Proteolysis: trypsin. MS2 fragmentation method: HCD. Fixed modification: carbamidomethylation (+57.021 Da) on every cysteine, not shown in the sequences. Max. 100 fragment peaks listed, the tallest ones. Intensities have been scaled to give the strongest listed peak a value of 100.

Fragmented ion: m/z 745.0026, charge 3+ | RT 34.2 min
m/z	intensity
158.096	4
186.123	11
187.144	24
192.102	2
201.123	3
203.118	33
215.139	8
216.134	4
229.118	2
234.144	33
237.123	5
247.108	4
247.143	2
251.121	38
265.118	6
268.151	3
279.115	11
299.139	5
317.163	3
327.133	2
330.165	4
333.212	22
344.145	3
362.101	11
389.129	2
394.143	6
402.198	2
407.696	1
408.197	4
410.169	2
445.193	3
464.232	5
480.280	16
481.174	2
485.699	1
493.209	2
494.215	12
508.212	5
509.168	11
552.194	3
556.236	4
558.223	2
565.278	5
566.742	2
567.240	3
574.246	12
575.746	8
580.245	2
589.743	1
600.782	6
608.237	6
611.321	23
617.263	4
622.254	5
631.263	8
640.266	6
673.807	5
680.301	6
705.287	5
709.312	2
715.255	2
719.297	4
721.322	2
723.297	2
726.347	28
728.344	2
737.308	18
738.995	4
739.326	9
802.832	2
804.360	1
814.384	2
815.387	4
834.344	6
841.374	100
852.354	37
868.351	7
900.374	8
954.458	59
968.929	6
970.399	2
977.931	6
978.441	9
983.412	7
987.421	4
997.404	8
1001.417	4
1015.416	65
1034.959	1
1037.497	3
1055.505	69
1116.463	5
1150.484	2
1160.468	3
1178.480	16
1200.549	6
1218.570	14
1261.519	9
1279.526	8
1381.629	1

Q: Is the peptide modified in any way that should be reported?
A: None to report.

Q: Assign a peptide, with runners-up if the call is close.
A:
- FMGKTDGDYYTLDDMFVSK	99%

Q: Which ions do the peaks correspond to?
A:
186.123,GK internal
187.144,TL-CO internal
201.123,LD-CO internal
215.139,TL internal
216.134,y2-H2O
229.118,LD internal
234.144,y2
237.123,YT-CO internal
247.108,YT-H2O internal
247.143,FV internal
251.121,a2
265.118,YT internal
279.115,b2
299.139,YY-CO internal
317.163,MGK internal
327.133,YY internal
330.165,TLD internal
333.212,y3
344.145,LDD internal
362.101,DDM internal
389.129,TDGD internal
394.143,DMF internal
402.198,GKTD internal
445.193,TLDD internal
464.232,b4
480.280,y4
493.209,DMFV internal
508.212,b9^2+
509.168,DDMF internal
565.278,b5
589.743,b10^2+
600.782,y10-H2O^2+
611.321,y5
631.263,b11-H2O^2+
640.266,b11^2+
680.301,b6
726.347,y6
738.995,parent-H2O^3+
739.326,parent-NH3^3+
802.832,b14-H2O^2+
834.344,b8-H2O
841.374,y7
852.354,b8
868.351,b15-H2O^2+
954.458,y8
968.929,y17-H2O^2+
977.931,y17^2+
978.441,y17^2+ iso1
987.421,a9
997.404,b9-H2O
1015.416,b9
1037.497,y9-H2O
1055.505,y9
1150.484,a10
1160.468,b10-H2O
1178.480,b10
1200.549,y10-H2O
1218.570,y10
1261.519,b11-H2O
1279.526,b11
1381.629,y11

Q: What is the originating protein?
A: CWF19-like protein 2 (CWF19L2, Q2TBE0), residues 625 to 643.